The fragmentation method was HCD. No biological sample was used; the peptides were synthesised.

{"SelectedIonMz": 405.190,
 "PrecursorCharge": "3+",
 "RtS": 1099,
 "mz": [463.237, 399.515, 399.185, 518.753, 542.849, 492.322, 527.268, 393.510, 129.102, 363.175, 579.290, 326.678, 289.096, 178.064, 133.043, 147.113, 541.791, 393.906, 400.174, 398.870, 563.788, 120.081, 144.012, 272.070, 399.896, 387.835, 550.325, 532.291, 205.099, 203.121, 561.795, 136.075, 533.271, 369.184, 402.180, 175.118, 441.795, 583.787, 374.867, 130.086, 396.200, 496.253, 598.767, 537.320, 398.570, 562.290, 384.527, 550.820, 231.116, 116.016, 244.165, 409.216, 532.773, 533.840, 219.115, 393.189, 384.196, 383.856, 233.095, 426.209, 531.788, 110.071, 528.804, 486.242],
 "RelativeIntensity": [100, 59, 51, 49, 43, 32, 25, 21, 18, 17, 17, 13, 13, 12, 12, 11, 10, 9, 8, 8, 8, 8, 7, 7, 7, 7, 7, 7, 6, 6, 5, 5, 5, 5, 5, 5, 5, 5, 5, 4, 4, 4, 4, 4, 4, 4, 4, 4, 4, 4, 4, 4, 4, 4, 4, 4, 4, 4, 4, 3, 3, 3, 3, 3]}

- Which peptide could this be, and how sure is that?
  C[Carbamidomethyl]QLC[Carbamidomethyl]RSSFR, probability 0.99

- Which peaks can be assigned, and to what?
  463.237 = y7^2; 399.515 = precursor-NH3^3; 399.185 = precursor-H2O^3; 518.753 = y8-NH3^2; 527.268 = y8^2; 326.678 = y5^2; 289.096 = b2; 133.043 = a1; 120.081 = Imm-F; 272.070 = b2-NH3; 402.180 = b3; 175.118 = y1; 496.253 = y4; 409.216 = y3

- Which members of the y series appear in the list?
  y1, y3, y4, y5, y7 and y8.